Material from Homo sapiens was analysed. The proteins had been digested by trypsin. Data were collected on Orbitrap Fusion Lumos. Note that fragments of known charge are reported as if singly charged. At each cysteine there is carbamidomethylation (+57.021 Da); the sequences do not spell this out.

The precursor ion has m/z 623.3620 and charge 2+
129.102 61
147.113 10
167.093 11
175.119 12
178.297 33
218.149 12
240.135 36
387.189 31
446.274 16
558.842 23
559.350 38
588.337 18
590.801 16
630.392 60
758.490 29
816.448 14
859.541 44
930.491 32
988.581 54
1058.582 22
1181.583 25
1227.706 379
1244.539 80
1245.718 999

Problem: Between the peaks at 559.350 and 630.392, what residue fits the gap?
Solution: The step is 71.042; alanine (A) has residue mass 71.037 and matches it.

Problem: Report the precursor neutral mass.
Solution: It comes to 1244.709 Da, via (m/z − 1.00728) × 2.

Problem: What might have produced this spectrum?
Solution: EKETKALSLAR [99%]

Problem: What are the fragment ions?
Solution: 175.119 = y1, 446.274 = y4, 559.350 = y5, 630.392 = y6, 758.490 = y7, 859.541 = y8, 988.581 = y9, 558.842 = y10++, 387.189 = b3, 240.135 = b2-H2O, 1245.718 = p